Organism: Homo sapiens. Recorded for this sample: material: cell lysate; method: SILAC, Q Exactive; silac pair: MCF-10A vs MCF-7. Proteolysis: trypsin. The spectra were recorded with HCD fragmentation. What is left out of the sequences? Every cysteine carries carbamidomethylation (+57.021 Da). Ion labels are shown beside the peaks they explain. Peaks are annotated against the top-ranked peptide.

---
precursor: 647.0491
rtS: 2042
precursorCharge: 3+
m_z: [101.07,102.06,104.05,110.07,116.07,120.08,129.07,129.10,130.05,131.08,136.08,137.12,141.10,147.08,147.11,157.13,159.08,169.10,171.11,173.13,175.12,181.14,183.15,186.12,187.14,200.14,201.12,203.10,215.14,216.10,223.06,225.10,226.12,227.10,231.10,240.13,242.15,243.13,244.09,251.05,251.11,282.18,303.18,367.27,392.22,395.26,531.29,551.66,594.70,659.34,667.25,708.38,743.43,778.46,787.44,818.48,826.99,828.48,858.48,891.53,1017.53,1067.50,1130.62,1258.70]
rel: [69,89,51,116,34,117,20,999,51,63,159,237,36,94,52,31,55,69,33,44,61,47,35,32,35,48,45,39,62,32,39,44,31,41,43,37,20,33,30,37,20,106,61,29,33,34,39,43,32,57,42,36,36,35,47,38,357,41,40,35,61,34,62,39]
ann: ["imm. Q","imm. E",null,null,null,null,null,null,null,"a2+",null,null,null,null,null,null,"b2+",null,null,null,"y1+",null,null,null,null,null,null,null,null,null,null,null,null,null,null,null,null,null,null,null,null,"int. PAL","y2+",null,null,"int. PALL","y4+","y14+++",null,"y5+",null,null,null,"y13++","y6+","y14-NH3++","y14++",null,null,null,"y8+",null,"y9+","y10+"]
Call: SAKPALLKLTEKQVEQR
Certainty: confident, 99%
Other contenders: -
Calculated monoisotopic mass: 1938.1262 Da; Protein: Integrin beta-4 (ITGB4, P16144); Position in protein: 893-909; Neutral mass: 1938.125 Da; Stretches of unproven order: S1-A2, A5-L7, T10-E11, V14-E15